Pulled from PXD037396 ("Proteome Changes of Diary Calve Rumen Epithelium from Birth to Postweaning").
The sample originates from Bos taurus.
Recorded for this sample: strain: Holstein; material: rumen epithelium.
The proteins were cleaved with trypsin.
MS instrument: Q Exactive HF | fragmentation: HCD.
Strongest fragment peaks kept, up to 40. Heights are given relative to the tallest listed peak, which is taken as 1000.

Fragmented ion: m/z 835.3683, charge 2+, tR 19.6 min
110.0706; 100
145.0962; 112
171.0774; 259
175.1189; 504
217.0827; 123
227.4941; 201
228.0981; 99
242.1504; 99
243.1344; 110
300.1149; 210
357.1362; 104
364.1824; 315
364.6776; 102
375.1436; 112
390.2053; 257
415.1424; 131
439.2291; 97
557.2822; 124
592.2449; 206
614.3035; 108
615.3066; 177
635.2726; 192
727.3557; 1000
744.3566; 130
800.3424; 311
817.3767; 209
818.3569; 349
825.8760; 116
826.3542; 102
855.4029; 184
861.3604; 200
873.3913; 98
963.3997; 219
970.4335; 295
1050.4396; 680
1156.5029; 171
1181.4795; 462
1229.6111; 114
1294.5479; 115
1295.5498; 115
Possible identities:
1) ASSELMSYC(+57.02)EQHAR at M+1 (90%)
Matched intensity: 34% | Backbone bonds with an ion: 6 of 13 | Neutral mass: 1668.722 Da (M+1 peak) | Residues the ladder does not order: A1-E4, C9-A13
Matched peaks: 110.0706 = immonium H, 175.1189 = y1, 228.0981 = b3-H2O, 357.1362 = b4-H2O, 375.1436 = b4, 800.3424 = y6, 826.3542 = precursor-NH3²⁺, 963.3997 = y7, 1050.4396 = y8, 1181.4795 = y9, 1294.5479 = y10, 1295.5498 = y10 iso1